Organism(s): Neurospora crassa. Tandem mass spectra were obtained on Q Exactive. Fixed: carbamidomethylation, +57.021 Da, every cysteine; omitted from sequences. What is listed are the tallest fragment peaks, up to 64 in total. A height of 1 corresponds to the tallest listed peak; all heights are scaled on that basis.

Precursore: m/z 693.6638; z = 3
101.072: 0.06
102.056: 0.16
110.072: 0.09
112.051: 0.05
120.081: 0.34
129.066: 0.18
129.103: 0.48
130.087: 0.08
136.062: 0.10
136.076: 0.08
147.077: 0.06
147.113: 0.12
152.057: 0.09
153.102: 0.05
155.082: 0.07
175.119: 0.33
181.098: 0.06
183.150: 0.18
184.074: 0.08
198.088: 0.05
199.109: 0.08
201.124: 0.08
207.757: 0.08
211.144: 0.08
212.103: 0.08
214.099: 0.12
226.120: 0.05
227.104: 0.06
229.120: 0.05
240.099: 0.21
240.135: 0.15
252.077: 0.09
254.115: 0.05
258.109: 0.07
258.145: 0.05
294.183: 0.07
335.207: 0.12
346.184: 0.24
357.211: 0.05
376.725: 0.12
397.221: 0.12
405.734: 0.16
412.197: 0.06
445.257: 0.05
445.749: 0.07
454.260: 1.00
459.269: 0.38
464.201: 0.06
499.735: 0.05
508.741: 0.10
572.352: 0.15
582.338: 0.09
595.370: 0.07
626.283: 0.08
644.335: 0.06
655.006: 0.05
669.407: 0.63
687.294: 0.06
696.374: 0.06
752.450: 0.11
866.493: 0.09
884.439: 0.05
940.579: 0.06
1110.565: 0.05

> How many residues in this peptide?
Number of residues: 17.

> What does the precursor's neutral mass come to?
By the relation M = (m/z − 1.00728) × 3, M is 2077.970 Da.

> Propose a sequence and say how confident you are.
EQEKEKVEDNT[+79.9663]PILGNR
Conf.: confident
Not ruled out: -

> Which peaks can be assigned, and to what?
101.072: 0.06 Imm-Q
102.056: 0.16 a1
110.072: 0.09 ?
112.051: 0.05 ?
120.081: 0.34 ?
129.066: 0.18 ?
129.103: 0.48 ?
130.087: 0.08 ?
136.062: 0.10 ?
136.076: 0.08 ?
147.077: 0.06 ?
147.113: 0.12 ?
152.057: 0.09 ?
153.102: 0.05 ?
155.082: 0.07 ?
175.119: 0.33 y1
181.098: 0.06 ?
183.150: 0.18 ?
184.074: 0.08 ?
198.088: 0.05 ?
199.109: 0.08 ?
201.124: 0.08 ?
207.757: 0.08 ?
211.144: 0.08 ?
212.103: 0.08 ?
214.099: 0.12 ?
226.120: 0.05 ?
227.104: 0.06 ?
229.120: 0.05 ?
240.099: 0.21 b2-H2O
240.135: 0.15 ?
252.077: 0.09 ?
254.115: 0.05 ?
258.109: 0.07 b2
258.145: 0.05 ?
294.183: 0.07 ?
335.207: 0.12 y6²⁺
346.184: 0.24 y3
357.211: 0.05 internal EKV
376.725: 0.12 y7-H3PO4²⁺
397.221: 0.12 ?
405.734: 0.16 ?
412.197: 0.06 ?
445.257: 0.05 ?
445.749: 0.07 ?
454.260: 1.00 ?
459.269: 0.38 y4
464.201: 0.06 ?
499.735: 0.05 ?
508.741: 0.10 ?
572.352: 0.15 y5
582.338: 0.09 ?
595.370: 0.07 ?
626.283: 0.08 b5-H2O
644.335: 0.06 ?
655.006: 0.05 ?
669.407: 0.63 y6
687.294: 0.06 ?
696.374: 0.06 ?
752.450: 0.11 y7-H3PO4
866.493: 0.09 y8-H3PO4
884.439: 0.05 ?
940.579: 0.06 ?
1110.565: 0.05 y10-H3PO4

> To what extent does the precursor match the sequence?
The error is +0.7 ppm, given a calculated m/z of 693.6633.

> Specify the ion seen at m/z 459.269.
That's y4 at m/z 459.269, in other words the last 4 residues (LGNR), charge 1+.

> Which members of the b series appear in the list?
b2.

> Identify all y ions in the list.
y1, y3, y4, y5 and y6.